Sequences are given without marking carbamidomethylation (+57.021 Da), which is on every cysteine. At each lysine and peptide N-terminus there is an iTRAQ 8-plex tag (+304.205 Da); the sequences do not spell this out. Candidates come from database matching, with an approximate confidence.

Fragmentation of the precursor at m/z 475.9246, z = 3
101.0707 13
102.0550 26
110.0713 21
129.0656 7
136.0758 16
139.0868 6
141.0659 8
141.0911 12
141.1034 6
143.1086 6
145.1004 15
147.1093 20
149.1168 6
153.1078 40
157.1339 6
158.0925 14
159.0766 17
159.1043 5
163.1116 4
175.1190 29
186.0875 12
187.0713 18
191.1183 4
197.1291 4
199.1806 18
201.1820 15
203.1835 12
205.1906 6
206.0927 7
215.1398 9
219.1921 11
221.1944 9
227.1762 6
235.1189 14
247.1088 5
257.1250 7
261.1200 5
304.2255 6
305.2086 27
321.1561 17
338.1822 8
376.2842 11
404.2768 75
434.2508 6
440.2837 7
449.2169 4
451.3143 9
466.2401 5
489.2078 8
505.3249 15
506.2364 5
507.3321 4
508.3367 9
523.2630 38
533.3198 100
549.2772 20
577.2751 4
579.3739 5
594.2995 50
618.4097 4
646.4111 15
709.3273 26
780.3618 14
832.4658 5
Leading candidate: VELADAGQYR
Estimated confidence: 0.99
Modified residues: only the fixed ones; Formula: C55[13C]7H100N17[15N]O20; Measured neutral mass: 1424.752 Da
Matched peaks: 101.07: imm(Q); 102.06: imm(E); 129.07: internal AG; 136.08: imm(Y); 158.09: y1-NH3; 159.08: internal AD-CO; 175.12: y1; 186.09: internal GQ; 187.07: internal AD; 257.13: internal AGQ; 321.16: y2-NH3; 338.18: y2; 376.28: a1; 404.28: b1; 449.22: y3-NH3; 466.24: y3; 505.32: a2; 506.24: y4-NH3; 523.26: y4; 533.32: b2; 577.28: y5-NH3; 594.30: y5; 618.41: a3; 646.41: b3; 709.33: y6; 780.36: y7; 832.47: b5

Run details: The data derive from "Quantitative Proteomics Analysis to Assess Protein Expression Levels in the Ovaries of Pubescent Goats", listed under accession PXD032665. Organism(s): Capra hircus. Sample conditions: strain: Anhui white goat; material: ovary; itraq mix: prepubertal and pubertal ovaries. The proteins were cleaved with trypsin. For these measurements the instrument was Q Exactive HF.